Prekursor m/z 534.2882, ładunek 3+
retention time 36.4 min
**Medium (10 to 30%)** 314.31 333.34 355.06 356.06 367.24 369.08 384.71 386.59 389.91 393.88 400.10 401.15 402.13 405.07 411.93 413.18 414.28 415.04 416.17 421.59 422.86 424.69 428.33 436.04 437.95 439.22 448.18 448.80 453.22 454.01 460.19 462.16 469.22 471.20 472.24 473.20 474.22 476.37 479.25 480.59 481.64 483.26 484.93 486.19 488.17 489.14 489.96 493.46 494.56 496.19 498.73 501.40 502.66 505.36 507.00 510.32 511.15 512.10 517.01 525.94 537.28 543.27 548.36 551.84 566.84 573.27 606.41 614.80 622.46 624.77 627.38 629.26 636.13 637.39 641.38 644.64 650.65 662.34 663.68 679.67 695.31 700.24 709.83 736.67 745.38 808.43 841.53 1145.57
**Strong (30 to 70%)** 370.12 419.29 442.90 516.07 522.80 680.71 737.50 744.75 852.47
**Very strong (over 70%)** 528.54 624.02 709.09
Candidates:
#1 LAGLTC[Carbamidomethyl]SGAEGLARPK (0.98)
PTMs: carbamidomethylation on C6
Share of listed intensity explained: 23%
Species: Homo sapiens
Order not shown by the fragments: S7-G8, A9-E10, G11-L12, A13-K16
Matched peaks: 471.20: y4 | 493.46: y10²⁺ | 528.54: p-H2O³⁺ | 573.27: y11²⁺ | 624.02: y12²⁺ | 641.38: y6 | 680.71: y13²⁺ | 709.09: y14²⁺ | 744.75: y15²⁺ | 841.53: y8 | 1145.57: y11

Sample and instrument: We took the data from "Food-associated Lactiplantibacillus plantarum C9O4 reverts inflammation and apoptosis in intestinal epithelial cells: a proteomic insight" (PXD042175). Biological source: Homo sapiens. NCM460 cells pre-incubated 4 h with C9O4 (100 bacteria/cell), then inflamed 24 h with TNF-α, IL-1β and IFN-γ; cells harvested, trypsin digested, label-free LC-MS/MS on an Orbitrap Fusion. Sample details: strain: NCM460; material: colonic epithelial cells; treatment: none (untreated); medium: M3Base medium with 10% FBS. enzyme=trypsin. Fragmentation by HCD; spectra measured on Orbitrap Fusion. MS2 resolution: low (0.5 m/z tolerance).